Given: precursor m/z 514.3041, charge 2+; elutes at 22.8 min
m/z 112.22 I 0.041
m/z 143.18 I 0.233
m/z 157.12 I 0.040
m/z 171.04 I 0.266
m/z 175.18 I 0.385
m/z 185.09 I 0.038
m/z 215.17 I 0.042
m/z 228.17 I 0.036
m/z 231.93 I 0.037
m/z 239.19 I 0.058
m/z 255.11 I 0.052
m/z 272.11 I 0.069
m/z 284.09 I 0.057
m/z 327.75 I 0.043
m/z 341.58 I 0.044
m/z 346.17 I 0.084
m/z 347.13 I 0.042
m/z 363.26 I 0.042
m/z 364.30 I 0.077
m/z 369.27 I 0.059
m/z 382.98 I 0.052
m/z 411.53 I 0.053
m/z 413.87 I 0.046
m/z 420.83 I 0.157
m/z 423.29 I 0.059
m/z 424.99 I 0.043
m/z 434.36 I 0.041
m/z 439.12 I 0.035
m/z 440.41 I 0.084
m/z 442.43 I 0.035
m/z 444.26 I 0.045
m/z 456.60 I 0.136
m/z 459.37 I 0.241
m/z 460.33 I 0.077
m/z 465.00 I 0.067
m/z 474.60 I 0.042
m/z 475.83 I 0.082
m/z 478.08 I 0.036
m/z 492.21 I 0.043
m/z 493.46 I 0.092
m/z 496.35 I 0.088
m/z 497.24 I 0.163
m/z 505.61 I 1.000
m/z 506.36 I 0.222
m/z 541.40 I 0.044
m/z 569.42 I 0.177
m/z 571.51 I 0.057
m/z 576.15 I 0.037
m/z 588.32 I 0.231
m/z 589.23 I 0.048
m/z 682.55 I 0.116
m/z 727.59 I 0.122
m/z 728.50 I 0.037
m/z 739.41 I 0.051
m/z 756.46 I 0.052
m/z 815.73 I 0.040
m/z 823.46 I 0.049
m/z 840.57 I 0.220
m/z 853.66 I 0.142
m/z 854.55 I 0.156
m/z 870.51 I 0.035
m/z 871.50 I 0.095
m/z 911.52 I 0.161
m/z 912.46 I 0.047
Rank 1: VALRELGNR - 99%
PTMs: none
Molecular formula: C43H78N16O13
Theoretical neutral mass: 1026.5934 Da
Error: +0.2 ppm
Explained intensity: 57%
Bond coverage: 6 of 8
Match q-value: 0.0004
Explained peaks:
m/z 112.22 I 0.041 (none)
m/z 143.18 I 0.233 (a2)
m/z 157.12 I 0.040 (y1-H2O)
m/z 171.04 I 0.266 (b2)
m/z 175.18 I 0.385 (y1)
m/z 185.09 I 0.038 (none)
m/z 215.17 I 0.042 (none)
m/z 228.17 I 0.036 (none)
m/z 231.93 I 0.037 (none)
m/z 239.19 I 0.058 (none)
m/z 255.11 I 0.052 (none)
m/z 272.11 I 0.069 (y2-NH3)
m/z 284.09 I 0.057 (none)
m/z 327.75 I 0.043 (none)
m/z 341.58 I 0.044 (none)
m/z 346.17 I 0.084 (y3)
m/z 347.13 I 0.042 (none)
m/z 363.26 I 0.042 (none)
m/z 364.30 I 0.077 (none)
m/z 369.27 I 0.059 (none)
m/z 382.98 I 0.052 (none)
m/z 411.53 I 0.053 (none)
m/z 413.87 I 0.046 (none)
m/z 420.83 I 0.157 (none)
m/z 423.29 I 0.059 (b4-NH3)
m/z 424.99 I 0.043 (none)
m/z 434.36 I 0.041 (none)
m/z 439.12 I 0.035 (none)
m/z 440.41 I 0.084 (b4)
m/z 442.43 I 0.035 (none)
m/z 444.26 I 0.045 (none)
m/z 456.60 I 0.136 (none)
m/z 459.37 I 0.241 (y4)
m/z 460.33 I 0.077 (y4 isotope)
m/z 465.00 I 0.067 (none)
m/z 474.60 I 0.042 (none)
m/z 475.83 I 0.082 (none)
m/z 478.08 I 0.036 (none)
m/z 492.21 I 0.043 (none)
m/z 493.46 I 0.092 (none)
m/z 496.35 I 0.088 (none)
m/z 497.24 I 0.163 (none)
m/z 505.61 I 1.000 (prec-H2O++)
m/z 506.36 I 0.222 (none)
m/z 541.40 I 0.044 (none)
m/z 569.42 I 0.177 (b5)
m/z 571.51 I 0.057 (none)
m/z 576.15 I 0.037 (none)
m/z 588.32 I 0.231 (y5)
m/z 589.23 I 0.048 (y5 isotope)
m/z 682.55 I 0.116 (b6)
m/z 727.59 I 0.122 (none)
m/z 728.50 I 0.037 (none)
m/z 739.41 I 0.051 (b7)
m/z 756.46 I 0.052 (none)
m/z 815.73 I 0.040 (none)
m/z 823.46 I 0.049 (none)
m/z 840.57 I 0.220 (y7-NH3)
m/z 853.66 I 0.142 (b8)
m/z 854.55 I 0.156 (none)
m/z 870.51 I 0.035 (none)
m/z 871.50 I 0.095 (none)
m/z 911.52 I 0.161 (y8-NH3)
m/z 912.46 I 0.047 (y8-NH3 isotope)

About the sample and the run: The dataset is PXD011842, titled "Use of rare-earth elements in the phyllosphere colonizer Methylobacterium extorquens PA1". Sample organism: Methylorubrum extorquens PA1. Sample conditions: strain: PA1; material: bacterial cells. Enzyme used for proteolysis: trypsin. Which instrument and fragmentation? Orbitrap Fusion and HCD. Low-resolution MS/MS; allow 0.5 m/z on fragment masses.